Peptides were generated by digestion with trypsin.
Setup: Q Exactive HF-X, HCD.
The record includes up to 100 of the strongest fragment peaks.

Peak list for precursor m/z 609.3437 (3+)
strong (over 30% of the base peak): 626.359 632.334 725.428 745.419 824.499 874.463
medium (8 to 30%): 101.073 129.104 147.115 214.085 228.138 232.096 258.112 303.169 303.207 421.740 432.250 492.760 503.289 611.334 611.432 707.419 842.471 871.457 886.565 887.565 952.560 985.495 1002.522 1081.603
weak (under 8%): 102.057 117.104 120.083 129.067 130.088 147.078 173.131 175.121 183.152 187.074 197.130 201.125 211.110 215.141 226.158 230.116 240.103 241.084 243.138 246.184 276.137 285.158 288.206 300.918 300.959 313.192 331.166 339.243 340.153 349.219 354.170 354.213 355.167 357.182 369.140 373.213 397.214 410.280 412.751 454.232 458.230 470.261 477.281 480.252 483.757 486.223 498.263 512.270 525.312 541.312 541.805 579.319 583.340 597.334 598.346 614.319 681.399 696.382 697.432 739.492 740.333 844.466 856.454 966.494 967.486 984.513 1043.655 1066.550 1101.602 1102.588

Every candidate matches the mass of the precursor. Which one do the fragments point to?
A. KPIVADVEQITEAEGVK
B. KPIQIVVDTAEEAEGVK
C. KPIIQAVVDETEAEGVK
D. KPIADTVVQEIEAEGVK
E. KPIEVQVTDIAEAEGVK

D, that is, KPIADTVVQEIEAEGVK. Matched fragment ions of the b and y series: 8 for A, 8 for B, 8 for C, 20 for D and 8 for E.

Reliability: 99%
Annotated peaks: 725.428 (b7), 874.463 (y8), 632.334 (y6), 745.419 (y7), 626.359 (b6), 824.499 (b8), 1002.522 (y9), 503.289 (y5), 985.495 (y9-NH3), 492.760 (y9-H2O++), 303.207 (y3), 129.104 (y1-H2O), 228.138 (internal-VQ), 101.073 (immonium Q), 258.112 (internal-QE), 147.115 (y1), 707.419 (b7-H2O), 1081.603 (b10), 432.250 (y4), 952.560 (b9), 102.057 (immonium E), 856.454 (y8-H2O), 1101.602 (y10), 614.319 (y6-H2O), 397.214 (internal-PIAD), 525.312 (b5), 597.334 (internal-PIADTV), 697.432 (a7), 373.213 (y7++), 984.513 (y9-H2O), 339.243 (b3), 243.138 (internal-EI), 130.088 (y1-NH3), 412.751 (b8++), 357.182 (internal-VQE), 197.130 (b4-NH3++), 498.263 (internal-PIADT), 201.125 (internal-TV), 215.141 (internal-EI-CO), 187.074 (internal-AD), 354.213 (b7-H2O++), 410.280 (b4), 246.184 (y2), 173.131 (internal-TV-CO), 240.103 (internal-QE-H2O), 226.158 (b2), 230.116 (internal-QE-CO)
Another precursor seems to contribute: SSGVFQPIILR, charge 2, m/z 608.87; its peaks: 175.121 (y1), 232.096 (b3), 288.206 (y2), 331.166 (b4), 611.432 (y5), 739.492 (y6), 886.565 (y7)